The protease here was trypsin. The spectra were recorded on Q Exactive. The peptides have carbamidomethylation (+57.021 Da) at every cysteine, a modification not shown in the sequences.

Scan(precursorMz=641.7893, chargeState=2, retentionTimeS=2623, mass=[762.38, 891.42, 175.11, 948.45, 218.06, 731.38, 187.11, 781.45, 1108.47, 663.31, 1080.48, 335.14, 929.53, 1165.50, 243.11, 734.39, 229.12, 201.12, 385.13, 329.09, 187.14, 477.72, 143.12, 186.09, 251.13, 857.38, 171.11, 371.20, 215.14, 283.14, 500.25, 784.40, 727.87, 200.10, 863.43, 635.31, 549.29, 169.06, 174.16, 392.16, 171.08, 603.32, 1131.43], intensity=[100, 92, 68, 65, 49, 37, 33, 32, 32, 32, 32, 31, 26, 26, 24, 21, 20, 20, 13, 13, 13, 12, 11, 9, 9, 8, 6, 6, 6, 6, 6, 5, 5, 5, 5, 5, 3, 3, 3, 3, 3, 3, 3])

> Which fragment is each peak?
y2 = 175.11 | a2 = 187.11 | internal VQ[Deamidated]-CO = 201.12 | internal GC = 218.06 | internal VQ[Deamidated] = 229.12 | y3 = 335.14 | b3 = 371.20 | y4 = 392.16 | b4 = 500.25 | a5 = 635.31 | b5 = 663.31 | a6 = 734.39 | b6 = 762.38 | a7 = 863.43 | b7 = 891.42 | b8 = 948.45 | a9 = 1080.48 | b9 = 1108.47 | b10 = 1165.50

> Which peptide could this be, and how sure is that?
- DVRQ[Deamidated]YVQ[Deamidated]GCGV (confidence 0.99)

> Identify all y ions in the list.
y2, y3 and y4.

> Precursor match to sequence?
Using the theoretical m/z of 641.7903, one obtains an error of -1.5 ppm.

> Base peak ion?
The peak at m/z 762.38 is the ion b6, which here means the first 6 residues (DVRQYV), charge 1+.

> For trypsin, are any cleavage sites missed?
Number missed: 1, directly after R3.